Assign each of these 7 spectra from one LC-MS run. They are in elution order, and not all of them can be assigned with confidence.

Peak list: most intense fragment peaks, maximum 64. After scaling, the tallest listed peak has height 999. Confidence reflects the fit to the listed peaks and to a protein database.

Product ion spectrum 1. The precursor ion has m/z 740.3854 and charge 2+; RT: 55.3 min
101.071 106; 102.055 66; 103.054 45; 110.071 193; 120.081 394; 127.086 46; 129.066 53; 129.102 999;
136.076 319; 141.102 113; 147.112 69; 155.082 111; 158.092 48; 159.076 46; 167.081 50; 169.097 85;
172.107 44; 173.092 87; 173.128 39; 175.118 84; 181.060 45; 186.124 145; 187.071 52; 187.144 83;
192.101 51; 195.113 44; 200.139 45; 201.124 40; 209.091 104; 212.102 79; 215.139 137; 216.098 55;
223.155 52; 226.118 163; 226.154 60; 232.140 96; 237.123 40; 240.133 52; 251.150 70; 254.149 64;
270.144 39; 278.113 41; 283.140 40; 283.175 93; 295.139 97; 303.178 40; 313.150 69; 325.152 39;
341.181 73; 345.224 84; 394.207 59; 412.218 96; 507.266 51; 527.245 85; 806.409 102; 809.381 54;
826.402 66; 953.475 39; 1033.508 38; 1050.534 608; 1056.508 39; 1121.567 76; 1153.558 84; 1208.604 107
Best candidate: ATVSAPFGK[Glutaryl]FQGR (confidence 0.90)
Mods: glutarylation on K9; Precursor error: +3.0 ppm; Cleavages seen: 9 of 12; Protein match: Plectin (Plec, Q9QXS1)
Annotation: 175.118 -> y1, 232.140 -> y2, 507.266 -> y4, 806.409 -> y6, 953.475 -> y7, 1050.534 -> y8, 1121.567 -> y9, 1208.604 -> y10, 173.092 -> b2, 158.092 -> y1-NH3, 1033.508 -> y8-NH3, 155.082 -> b2-H2O, 254.149 -> b3-H2O, 341.181 -> b4-H2O, 412.218 -> b5-H2O, 101.071 -> imm. Q, 120.081 -> imm. F

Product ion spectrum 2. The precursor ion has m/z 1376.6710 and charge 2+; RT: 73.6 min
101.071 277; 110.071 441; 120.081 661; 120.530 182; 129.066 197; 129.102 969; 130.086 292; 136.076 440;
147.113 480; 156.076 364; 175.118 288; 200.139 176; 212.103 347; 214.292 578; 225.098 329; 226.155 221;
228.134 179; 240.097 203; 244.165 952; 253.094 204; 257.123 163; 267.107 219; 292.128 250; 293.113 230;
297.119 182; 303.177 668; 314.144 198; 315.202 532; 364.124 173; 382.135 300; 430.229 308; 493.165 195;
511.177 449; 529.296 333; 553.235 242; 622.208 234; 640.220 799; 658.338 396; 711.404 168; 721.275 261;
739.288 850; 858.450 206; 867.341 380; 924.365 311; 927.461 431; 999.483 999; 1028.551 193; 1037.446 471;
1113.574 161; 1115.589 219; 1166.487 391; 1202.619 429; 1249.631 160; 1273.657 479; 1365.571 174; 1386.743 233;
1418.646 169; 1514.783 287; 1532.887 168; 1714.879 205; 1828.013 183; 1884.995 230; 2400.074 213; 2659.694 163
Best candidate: N[Deamidated]HEEEVQGLEAQIASSGLTVEVDAPK picked at isotope +1 (confidence 0.90)
Mods: deamidation on N1; Cleavages seen: 22 of 25; Protein match: Keratin, type I cytoskeletal 18 (Krt18, P05784)
Annotation: 147.113 -> y1, 244.165 -> y2, 315.202 -> y3, 430.229 -> y4, 529.296 -> y5, 658.338 -> y6, 858.450 -> y8, 1028.551 -> y10, 1115.589 -> y11, 1202.619 -> y12, 1273.657 -> y13, 1386.743 -> y14, 1514.783 -> y15, 1714.879 -> y17, 1884.995 -> y19, 253.094 -> b2, 382.135 -> b3, 511.177 -> b4, 640.220 -> b5, 739.288 -> b6, 867.341 -> b7, 924.365 -> b8, 1037.446 -> b9, 1166.487 -> b10, 1365.571 -> b12, 129.102 -> y1-H2O, 130.086 -> y1-NH3, 226.155 -> y2-H2O, 364.124 -> b3-H2O, 493.165 -> b4-H2O, 622.208 -> b5-H2O, 721.275 -> b6-H2O, 225.098 -> a2, 200.139 -> int VQ-CO, 228.134 -> int VQ, 267.107 -> int HE, 101.071 -> imm. Q, 110.071 -> imm. H

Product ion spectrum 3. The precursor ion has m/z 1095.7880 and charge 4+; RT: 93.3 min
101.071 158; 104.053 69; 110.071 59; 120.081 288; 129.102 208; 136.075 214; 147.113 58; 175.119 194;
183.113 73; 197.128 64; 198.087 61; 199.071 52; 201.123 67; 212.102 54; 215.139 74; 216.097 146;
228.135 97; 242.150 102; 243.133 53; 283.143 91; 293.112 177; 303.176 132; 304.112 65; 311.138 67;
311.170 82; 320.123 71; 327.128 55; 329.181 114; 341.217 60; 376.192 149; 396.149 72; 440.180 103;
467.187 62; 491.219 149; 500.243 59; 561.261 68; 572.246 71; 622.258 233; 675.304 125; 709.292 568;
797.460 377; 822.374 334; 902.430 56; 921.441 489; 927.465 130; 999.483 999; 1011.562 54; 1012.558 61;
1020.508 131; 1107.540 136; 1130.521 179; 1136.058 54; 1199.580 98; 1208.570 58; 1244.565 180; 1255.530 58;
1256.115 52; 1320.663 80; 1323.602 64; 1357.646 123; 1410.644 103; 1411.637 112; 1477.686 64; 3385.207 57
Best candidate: ADSLQDEINFLKTLHETELAELQSQISDTSVVLSMDNSR picked at isotope +3 (confidence 0.55) or ADSLQDEINFLKTLHETELAELQ[Deamidated]SQISDTSVVLSMDNSR picked at isotope +2 (confidence 0.20) or ADSLQDEINFLKTLHETELAELQSQ[Deamidated]ISDTSVVLSMDNSR picked at isotope +2 (confidence 0.10) or ADSLQDEIN[Deamidated]FLKTLHETELAELQSQISDTSVVLSMDNSR picked at isotope +2 (confidence 0.05)
Deamidation and a 13C precursor both add about 1 Da.
Protein match: Keratin, type II cytoskeletal 7 (Krt7, Q9DCV7)
Annotation, taking the likeliest candidate: 175.119 -> y1, 376.192 -> y3, 491.219 -> y4, 622.258 -> y5, 709.292 -> y6, 822.374 -> y7, 921.441 -> y8, 1020.508 -> y9, 1107.540 -> y10, 1323.602 -> y12, 1410.644 -> y13, 1199.580 -> b21 2+, 1256.115 -> b22 2+, 1357.646 -> b12-NH3, 304.112 -> int SDT, 311.170 -> int SLQ-H2O, 329.181 -> int SLQ, 101.071 -> imm. Q, 104.053 -> imm. M, 110.071 -> imm. H, 120.081 -> imm. F, 1411.637 -> y13 13C

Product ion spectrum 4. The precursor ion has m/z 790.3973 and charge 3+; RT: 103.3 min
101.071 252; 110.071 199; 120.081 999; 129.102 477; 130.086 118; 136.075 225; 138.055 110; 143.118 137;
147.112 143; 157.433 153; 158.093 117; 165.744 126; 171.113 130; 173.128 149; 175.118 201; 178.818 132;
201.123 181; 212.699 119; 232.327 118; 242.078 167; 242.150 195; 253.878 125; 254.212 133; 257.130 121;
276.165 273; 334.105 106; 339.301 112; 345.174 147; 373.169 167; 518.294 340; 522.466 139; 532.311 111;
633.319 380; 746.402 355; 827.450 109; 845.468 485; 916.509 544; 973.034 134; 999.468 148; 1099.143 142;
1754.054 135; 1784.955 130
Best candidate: DSGILGLAM[Oxidation]DDFSIAVLDIETR picked at isotope +2 (confidence 0.90)
Mods: oxidation on M9; Cleavages seen: 8 of 21; Protein match: WD repeat domain 36 (Wdr36, Q3TAQ9)
Annotation: 175.118 -> y1, 276.165 -> y2, 518.294 -> y4, 633.319 -> y5, 746.402 -> y6, 845.468 -> y7, 916.509 -> y8, 373.169 -> b4, 158.093 -> y1-NH3, 827.450 -> y7-H2O, 242.078 -> b3-H2O, 345.174 -> a4, 143.118 -> int GI-CO, 171.113 -> int GI, 173.128 -> int SI-CO, 201.123 -> int SI, 242.150 -> int GLA, 334.105 -> int AM[Oxidation]D, 120.081 -> imm. F

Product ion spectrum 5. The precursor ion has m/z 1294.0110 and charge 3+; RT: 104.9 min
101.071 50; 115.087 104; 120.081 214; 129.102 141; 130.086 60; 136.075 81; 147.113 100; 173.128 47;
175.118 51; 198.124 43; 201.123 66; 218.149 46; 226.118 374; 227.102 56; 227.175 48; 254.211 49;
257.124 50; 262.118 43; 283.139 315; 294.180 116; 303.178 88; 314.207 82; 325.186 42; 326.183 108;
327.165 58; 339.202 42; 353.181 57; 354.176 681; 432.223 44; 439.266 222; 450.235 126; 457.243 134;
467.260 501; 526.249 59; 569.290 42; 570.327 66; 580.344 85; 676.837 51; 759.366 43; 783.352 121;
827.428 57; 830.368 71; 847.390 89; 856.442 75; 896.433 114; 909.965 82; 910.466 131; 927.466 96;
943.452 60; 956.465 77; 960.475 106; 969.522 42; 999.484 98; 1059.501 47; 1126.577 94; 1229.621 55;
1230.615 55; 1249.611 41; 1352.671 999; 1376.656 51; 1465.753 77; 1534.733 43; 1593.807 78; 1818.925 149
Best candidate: GIFNSN[Deamidated]GGVLSSIETGVSIIIPQGAIPEGIEQEIYFK picked at isotope +2 (confidence 0.90)
Mods: deamidation on N6; Cleavages seen: 16 of 36; Protein match: Tight junction protein 1 (Tjp1, P39447)
Annotation: 147.113 -> y1, 294.180 -> y2, 457.243 -> y3, 570.327 -> y4, 827.428 -> y6, 956.465 -> y7, 1126.577 -> y9, 1352.671 -> y11, 676.837 -> y11 2+, 1465.753 -> y12, 1593.807 -> y14, 1818.925 -> y16, 909.965 -> y16 2+, 432.223 -> b4, 847.390 -> b9, 960.475 -> b10, 1376.656 -> b14, 1534.733 -> b16, 129.102 -> y1-H2O, 130.086 -> y1-NH3, 830.368 -> b9-NH3, 943.452 -> b10-NH3, 1229.621 -> b13-H2O, 173.128 -> int LS-CO, 198.124 -> int PQ-CO, 201.123 -> int LS, 226.118 -> int PQ, 227.102 -> int PE, 227.175 -> int II, 257.124 -> int QGA, 262.118 -> int FN, 283.139 -> int PQG, 314.207 -> int SII, 339.202 -> int IPQ, 354.176 -> int PQGA, 467.260 -> int PQGAI, 526.249 -> int PEGIE, 101.071 -> imm. Q, 120.081 -> imm. F, 136.075 -> imm. Y, 910.466 -> y16 2+ 13C, 1230.615 -> b13-H2O 13C

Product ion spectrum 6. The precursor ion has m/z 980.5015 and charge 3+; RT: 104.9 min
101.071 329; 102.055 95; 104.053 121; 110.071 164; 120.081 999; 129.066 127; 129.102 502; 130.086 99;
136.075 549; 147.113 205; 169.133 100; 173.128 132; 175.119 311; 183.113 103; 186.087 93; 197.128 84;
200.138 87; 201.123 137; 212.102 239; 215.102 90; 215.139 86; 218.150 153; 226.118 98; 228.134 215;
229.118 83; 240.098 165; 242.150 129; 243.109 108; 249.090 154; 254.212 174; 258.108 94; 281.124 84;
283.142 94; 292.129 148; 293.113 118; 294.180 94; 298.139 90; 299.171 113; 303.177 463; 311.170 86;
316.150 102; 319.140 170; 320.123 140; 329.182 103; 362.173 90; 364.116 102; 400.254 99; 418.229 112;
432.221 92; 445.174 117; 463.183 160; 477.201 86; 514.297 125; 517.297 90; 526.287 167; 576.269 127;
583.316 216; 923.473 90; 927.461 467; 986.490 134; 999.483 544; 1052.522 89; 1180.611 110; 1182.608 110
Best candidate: VDTM[Oxidation]IVQAISLLDDLDKELNNYIMR picked at isotope +1 (confidence 0.75) or VDTM[Oxidation]IVQ[Deamidated]AISLLDDLDKELNNYIMR (confidence 0.15)
Deamidation and a 13C precursor both add about 1 Da.
Protein match: Nucleolar protein 58 (Nop58, Q6DFW4)
Annotation, taking the likeliest candidate: 175.119 -> y1, 923.473 -> y7, 1052.522 -> y8, 1180.611 -> y9, 215.102 -> b2, 316.150 -> b3, 463.183 -> b4, 576.269 -> b5, 283.142 -> y4-NH3 2+, 298.139 -> b3-H2O, 445.174 -> b4-H2O, 101.071 -> imm. Q, 102.055 -> imm. E, 104.053 -> imm. M, 136.075 -> imm. Y

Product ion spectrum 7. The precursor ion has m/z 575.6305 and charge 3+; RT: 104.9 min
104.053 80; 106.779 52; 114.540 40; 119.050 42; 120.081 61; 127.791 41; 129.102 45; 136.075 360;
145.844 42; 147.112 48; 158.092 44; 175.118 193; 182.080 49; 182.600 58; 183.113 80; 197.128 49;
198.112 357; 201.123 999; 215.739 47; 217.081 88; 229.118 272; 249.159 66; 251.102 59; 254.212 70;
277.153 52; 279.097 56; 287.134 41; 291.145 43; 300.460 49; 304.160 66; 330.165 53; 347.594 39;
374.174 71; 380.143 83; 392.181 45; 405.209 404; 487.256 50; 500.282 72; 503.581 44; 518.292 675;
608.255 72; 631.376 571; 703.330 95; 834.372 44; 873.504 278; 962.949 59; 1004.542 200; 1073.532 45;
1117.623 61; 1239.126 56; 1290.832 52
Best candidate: DLTDYLMK[Glutaryl]ILTER (confidence 0.90)
Mods: glutarylation on K8; Precursor error: -0.3 ppm; Cleavages seen: 10 of 12
Annotation: 175.118 -> y1, 304.160 -> y2, 405.209 -> y3, 518.292 -> y4, 631.376 -> y5, 873.504 -> y6, 1004.542 -> y7, 1117.623 -> y8, 229.118 -> b2, 330.165 -> b3, 608.255 -> b5, 158.092 -> y1-NH3, 287.134 -> y2-NH3, 500.282 -> y4-H2O, 703.330 -> b6-H2O, 834.372 -> b7-H2O, 201.123 -> a2, 217.081 -> int TD, 249.159 -> int YL-CO, 251.102 -> int DY-CO, 277.153 -> int YL, 279.097 -> int DY, 374.174 -> int MK[Glutaryl], 380.143 -> int TDY, 392.181 -> int DYL, 487.256 -> int LMK[Glutaryl], 104.053 -> imm. M, 136.075 -> imm. Y

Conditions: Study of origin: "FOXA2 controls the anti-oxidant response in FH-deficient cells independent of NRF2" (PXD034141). The sample was sourced from Mus musculus. Sample conditions: strain: Fh1fl/fl cell line; material: cells; genotype: wild type (Fh1 floxed); time: 48 hours culture; extract: RIME immunoprecipitation, on-bead tryptic digest. Protease: trypsin. Tandem mass spectra were obtained on Q Exactive HF by means of HCD fragmentation.